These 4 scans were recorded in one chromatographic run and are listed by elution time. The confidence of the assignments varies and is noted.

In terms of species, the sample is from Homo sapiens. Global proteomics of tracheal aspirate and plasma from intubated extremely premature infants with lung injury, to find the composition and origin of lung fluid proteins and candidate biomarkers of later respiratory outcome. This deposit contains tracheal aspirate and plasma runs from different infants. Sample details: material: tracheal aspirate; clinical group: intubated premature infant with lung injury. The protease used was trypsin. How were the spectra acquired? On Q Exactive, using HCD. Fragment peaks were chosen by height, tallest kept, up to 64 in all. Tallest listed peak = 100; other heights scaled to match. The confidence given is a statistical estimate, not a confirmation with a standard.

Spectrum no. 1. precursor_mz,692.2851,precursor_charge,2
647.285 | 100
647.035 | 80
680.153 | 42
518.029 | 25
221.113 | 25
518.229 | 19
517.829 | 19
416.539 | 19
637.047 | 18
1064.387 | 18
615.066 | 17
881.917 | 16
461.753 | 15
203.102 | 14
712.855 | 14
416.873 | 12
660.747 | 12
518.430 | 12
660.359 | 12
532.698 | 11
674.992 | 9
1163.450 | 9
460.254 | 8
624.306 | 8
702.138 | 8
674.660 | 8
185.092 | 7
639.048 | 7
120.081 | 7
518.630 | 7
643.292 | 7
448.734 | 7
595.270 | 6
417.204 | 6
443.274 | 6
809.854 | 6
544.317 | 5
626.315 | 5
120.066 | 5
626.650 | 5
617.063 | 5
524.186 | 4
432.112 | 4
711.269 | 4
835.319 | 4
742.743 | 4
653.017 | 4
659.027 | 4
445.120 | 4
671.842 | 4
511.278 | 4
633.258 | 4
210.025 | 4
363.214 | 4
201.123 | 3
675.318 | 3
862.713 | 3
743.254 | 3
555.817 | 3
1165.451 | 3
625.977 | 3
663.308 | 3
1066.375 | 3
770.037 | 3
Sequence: FEHC(+57.02)NFNDVTT (70%)
Measured neutral mass: 1382.556 Da
Peak identities: 120.066 [y1], 221.113 [y2], 835.319 [b6], 1064.387 [b8], 532.698 [b8^2], 1163.450 [b9], 203.102 [y2-H2O], 524.186 [b8-NH3^2], 120.081 [imm. F]

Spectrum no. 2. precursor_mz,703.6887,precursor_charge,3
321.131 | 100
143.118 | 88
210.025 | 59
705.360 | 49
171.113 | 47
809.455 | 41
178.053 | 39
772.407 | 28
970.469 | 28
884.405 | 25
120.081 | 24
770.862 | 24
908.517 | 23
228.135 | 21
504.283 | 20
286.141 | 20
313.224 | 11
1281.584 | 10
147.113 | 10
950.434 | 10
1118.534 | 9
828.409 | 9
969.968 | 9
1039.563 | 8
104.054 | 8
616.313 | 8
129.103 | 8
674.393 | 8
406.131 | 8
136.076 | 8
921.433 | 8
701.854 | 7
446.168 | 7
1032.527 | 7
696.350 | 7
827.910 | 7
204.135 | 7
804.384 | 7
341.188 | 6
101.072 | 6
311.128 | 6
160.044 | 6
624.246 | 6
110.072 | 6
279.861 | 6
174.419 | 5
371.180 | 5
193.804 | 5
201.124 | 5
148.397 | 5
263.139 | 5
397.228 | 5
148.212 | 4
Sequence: AVGIDLGTTYSC(+57.02)VGVFQHGK (99%)
Theoretical neutral mass: 2108.0361 Da
Bond coverage: 10 of 19
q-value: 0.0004
Measured neutral mass: 2108.044 Da
Peptide ends: one end was not made by the enzyme
Peak identities: 147.113 [y1], 204.135 [y2], 341.188 [y3], 616.313 [y5], 772.407 [y7], 1118.534 [y10], 1281.584 [y11], 770.862 [y14^2], 969.968 [y18^2], 171.113 [b2], 228.135 [b3], 129.103 [y1-H2O], 143.118 [a2], 286.141 [internal GID], 101.072 [imm. Q], 110.072 [imm. H], 120.081 [imm. F], 136.076 [imm. Y]

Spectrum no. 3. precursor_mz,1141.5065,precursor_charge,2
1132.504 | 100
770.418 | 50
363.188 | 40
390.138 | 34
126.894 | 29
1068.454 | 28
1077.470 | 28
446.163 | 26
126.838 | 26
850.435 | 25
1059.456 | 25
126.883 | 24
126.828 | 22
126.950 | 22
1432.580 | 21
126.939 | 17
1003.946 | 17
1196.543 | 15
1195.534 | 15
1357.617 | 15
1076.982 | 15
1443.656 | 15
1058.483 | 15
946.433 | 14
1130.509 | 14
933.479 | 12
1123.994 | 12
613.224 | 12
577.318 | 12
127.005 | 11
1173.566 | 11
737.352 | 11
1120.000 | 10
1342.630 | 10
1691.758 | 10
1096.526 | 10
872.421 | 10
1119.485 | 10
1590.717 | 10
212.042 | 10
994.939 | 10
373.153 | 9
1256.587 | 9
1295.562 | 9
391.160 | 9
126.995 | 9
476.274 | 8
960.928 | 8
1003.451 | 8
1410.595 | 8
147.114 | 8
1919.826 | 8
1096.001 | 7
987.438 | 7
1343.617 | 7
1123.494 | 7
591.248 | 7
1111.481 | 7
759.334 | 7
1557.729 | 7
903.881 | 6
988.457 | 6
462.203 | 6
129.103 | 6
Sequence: no confident match
Measured neutral mass: 2280.998 Da

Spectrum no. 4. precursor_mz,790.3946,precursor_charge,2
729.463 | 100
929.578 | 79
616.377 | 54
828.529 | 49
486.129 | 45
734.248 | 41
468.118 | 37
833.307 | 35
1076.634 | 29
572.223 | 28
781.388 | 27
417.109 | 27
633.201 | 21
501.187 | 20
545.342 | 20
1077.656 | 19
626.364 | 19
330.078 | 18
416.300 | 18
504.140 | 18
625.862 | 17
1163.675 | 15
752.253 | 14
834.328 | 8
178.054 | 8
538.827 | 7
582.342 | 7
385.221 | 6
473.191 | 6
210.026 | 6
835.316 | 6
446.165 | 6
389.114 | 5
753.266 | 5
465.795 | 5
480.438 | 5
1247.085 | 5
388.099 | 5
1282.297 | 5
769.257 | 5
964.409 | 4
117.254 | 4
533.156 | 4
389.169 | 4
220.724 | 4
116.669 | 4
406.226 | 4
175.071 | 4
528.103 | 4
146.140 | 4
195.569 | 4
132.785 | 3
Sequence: C(+39.99)ADSSFTVLAELRK (70%)
Measured neutral mass: 1578.775 Da
Peak identities: 416.300 [y3], 545.342 [y4], 616.377 [y5], 729.463 [y6], 828.529 [y7], 929.578 [y8], 1076.634 [y9], 538.827 [y9^2], 1163.675 [y10], 582.342 [y10^2], 625.862 [y11^2], 330.078 [b3], 417.109 [b4], 504.140 [b5], 752.253 [b7], 964.409 [b9], 486.129 [b5-H2O], 633.201 [b6-H2O], 734.248 [b7-H2O], 833.307 [b8-H2O], 389.114 [a4], 781.388 [precursor-H2O^2], 175.071 [internal SS], 626.364 [y11^2 isotope]